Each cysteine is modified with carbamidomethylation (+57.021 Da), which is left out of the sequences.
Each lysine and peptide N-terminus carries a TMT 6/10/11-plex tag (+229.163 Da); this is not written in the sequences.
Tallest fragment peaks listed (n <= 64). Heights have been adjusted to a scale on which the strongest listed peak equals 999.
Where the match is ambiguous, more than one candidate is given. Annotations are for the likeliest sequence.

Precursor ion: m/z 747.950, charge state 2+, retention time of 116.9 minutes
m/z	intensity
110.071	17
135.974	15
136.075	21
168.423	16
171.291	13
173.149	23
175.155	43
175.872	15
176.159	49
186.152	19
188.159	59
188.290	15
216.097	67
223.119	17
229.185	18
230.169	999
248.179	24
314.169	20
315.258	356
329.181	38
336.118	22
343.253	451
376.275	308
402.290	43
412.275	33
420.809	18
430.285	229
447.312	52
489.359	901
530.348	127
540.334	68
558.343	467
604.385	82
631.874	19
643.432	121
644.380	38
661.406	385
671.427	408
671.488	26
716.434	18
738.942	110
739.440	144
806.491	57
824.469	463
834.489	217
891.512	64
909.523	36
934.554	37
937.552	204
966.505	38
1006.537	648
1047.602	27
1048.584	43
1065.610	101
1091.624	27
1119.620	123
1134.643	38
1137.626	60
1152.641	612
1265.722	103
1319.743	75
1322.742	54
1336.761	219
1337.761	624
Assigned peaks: y1 +K = 376.275 | y2 +L = 489.359 | y3 +D = 604.385 | y4 +G = 661.406 | y5 +Y = 824.469 | y6 +L = 937.552 | y7 +Q = 1065.610 | y8 +S = 1152.641 | b1 +I = 343.253 | b2 +S = 430.285 | b3 +Q = 558.343 | b4 +L = 671.427 | b5 +Y = 834.489 | b6 +G = 891.512 | b7 +D = 1006.537 | b8 +L = 1119.620 | y4-NH3 = 644.380 | y7-H2O = 1047.602 | y7-NH3 = 1048.584 | b2-H2O = 412.275 | b3-H2O = 540.334 | a1 = 315.258 | a2 = 402.290 | a3 = 530.348 | a4 = 643.432 | a5 = 806.491 | a8 = 1091.624 | parent-H2O 2+ = 738.942 | parent-NH3 2+ = 739.440 | SQ internal = 216.097 | SQL internal = 329.181 | YGD internal = 336.118 | Imm-Y = 136.075 | whole tag = 230.169
Leading candidate: ISQLYGDLK
Confidence: 0.99
PTMs: only the fixed ones; Molecular formula: C63[13C]8H117N13[15N]2O19; Theoretical neutral mass: 1493.8859 Da; Share of listed intensity explained: 82%; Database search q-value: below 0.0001; Protein match: Succinate dehydrogenase [ubiquinone] flavoprotein subunit, mitochondrial (SDHA, A0ABI7VTC6); Taxon: Felis catus; Stretches of unproven order: none

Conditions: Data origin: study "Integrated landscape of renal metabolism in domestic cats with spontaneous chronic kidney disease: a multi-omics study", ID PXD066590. The biological source of the sample is Felis catus. Experimental condition: material: kidney cortex. Protease used: trypsin. The measurements were made on Orbitrap Fusion Lumos.